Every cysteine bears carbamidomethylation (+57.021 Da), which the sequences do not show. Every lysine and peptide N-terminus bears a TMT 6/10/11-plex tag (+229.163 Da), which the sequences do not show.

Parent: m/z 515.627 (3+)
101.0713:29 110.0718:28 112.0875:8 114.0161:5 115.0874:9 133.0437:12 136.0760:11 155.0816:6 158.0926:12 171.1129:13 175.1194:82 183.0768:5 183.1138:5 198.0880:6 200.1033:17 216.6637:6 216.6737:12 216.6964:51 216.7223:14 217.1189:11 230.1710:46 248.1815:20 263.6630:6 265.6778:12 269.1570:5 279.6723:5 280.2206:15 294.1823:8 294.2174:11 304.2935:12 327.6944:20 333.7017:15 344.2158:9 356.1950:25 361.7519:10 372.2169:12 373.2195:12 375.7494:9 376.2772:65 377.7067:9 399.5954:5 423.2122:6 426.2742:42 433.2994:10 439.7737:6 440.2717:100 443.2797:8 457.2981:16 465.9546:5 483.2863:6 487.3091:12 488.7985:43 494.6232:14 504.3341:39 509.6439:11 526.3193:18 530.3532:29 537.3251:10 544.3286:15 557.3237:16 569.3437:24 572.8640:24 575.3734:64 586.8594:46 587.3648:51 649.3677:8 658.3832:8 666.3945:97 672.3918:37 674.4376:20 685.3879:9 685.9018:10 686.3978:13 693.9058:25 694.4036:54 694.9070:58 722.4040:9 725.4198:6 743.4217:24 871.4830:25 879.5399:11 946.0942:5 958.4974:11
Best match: NVNQCLGPGK
Confidence in the match: very likely, 90%
Other contenders: none close
Modifications: only the fixed ones | Formula: C60[13C]8H115N17[15N]2O19S | Calculated monoisotopic mass: 1543.8546 Da | Backbone bonds with an ion: 8 of 9 | Protein: Very low-density lipoprotein receptor (Vldlr, P98166) | Species: Rattus norvegicus | Neutral mass: 1543.859 Da | Order taken from the database: C5-L6
Peak annotations: 376.2772 y1, 433.2994 y2, 530.3532 y3, 265.6778 y3++, 587.3648 y4, 344.2158 b1, 443.2797 b2, 557.3237 b3, 685.3879 b4, 958.4974 b6, 101.0713 immonium Q, 133.0437 immonium C(cam), 230.1710 whole tag
Likely co-fragmented peptide: NLSQAQVAQK, 3+, precursor 515.65. Ions: 457.2981 b2, 504.3341 y2, 544.3286 b3, 575.3734 y3, 672.3918 b4, 674.4376 y4, 743.4217 b5, 871.4830 b6

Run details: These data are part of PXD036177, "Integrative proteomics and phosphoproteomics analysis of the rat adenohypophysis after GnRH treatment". Species: Rattus norvegicus. The digest was prepared with trypsin. Instrument: Q Exactive HF (fragmentation by HCD).